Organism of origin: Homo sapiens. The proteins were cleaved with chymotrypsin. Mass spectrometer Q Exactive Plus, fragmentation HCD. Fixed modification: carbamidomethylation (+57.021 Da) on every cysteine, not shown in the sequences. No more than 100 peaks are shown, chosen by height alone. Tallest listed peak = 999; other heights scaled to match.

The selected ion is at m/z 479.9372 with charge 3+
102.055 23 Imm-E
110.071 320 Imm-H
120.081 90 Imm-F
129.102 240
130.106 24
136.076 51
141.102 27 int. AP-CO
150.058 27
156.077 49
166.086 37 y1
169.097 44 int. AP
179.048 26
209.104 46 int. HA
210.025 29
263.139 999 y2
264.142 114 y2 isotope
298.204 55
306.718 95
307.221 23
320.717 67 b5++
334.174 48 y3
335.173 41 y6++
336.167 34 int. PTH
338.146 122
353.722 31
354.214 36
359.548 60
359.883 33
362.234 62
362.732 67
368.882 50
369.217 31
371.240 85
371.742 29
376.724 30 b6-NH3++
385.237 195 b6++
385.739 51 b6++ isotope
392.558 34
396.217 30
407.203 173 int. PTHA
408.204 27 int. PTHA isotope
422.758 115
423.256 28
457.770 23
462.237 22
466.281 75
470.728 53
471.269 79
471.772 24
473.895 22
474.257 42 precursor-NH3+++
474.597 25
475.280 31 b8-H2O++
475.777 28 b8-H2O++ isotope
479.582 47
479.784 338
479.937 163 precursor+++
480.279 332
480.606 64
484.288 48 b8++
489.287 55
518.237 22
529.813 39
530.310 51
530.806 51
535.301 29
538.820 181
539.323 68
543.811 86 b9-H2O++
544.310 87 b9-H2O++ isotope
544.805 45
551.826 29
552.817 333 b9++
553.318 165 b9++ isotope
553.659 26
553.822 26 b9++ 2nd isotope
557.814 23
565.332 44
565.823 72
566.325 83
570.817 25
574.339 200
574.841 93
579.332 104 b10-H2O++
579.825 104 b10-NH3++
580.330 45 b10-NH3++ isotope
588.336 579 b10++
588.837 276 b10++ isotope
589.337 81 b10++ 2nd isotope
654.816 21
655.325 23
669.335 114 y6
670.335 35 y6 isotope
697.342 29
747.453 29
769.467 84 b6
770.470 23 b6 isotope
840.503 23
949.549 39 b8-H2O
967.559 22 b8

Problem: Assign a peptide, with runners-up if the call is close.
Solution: KRKNIEPTHAPF (prob. 99%)

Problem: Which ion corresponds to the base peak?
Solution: m/z 263.139: y2, the last 2 residues (PF), charge 1+.

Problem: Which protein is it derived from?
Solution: Microtubule-actin cross-linking factor 1, isoforms 6/7 (MACF1, O94854), residues 3072 to 3083.